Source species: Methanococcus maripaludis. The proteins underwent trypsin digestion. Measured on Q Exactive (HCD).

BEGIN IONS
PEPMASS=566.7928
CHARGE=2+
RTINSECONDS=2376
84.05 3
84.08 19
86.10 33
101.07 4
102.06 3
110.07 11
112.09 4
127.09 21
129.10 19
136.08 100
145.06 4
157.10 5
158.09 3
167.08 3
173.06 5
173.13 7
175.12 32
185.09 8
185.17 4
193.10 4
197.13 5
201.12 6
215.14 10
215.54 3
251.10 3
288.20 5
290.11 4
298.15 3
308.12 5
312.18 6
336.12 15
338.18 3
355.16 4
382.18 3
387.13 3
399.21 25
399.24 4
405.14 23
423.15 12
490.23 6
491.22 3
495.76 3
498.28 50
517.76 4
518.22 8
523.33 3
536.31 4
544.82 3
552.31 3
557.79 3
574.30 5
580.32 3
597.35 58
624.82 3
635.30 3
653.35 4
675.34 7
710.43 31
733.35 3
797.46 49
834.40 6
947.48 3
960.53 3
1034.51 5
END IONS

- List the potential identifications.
  N(+0.98)GYSLVVSHR 99%

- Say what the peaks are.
  immonium L/I = 86.10 | immonium H = 110.07 | immonium R-NH3 = 112.09 | immonium Y = 136.08 | a2 = 145.06 | y1-NH3 = 158.09 | b2 = 173.06 | internal SL-CO = 173.13 | y1 = 175.12 | internal SL = 201.12 | internal YS = 251.10 | a3 = 308.12 | y2 = 312.18 | b3 = 336.12 | y3-NH3 = 382.18 | y3 = 399.21 | y7²⁺ = 399.24 | b4-H2O = 405.14 | b4 = 423.15 | y4 = 498.28 | b5-H2O = 518.22 | prec-H2O²⁺ = 557.79 | y5-NH3 = 580.32 | y5 = 597.35 | b6 = 635.30 | y6 = 710.43 | y7 = 797.46 | y8 = 960.53

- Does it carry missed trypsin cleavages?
  Count: 0.

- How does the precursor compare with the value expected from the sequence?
  The expected m/z is 566.7909, making the error +3.3 ppm.

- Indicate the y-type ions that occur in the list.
  y1, y2, y3, y4, y5, y6, y7 and y8.

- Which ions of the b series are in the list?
  b2, b3, b4 and b6.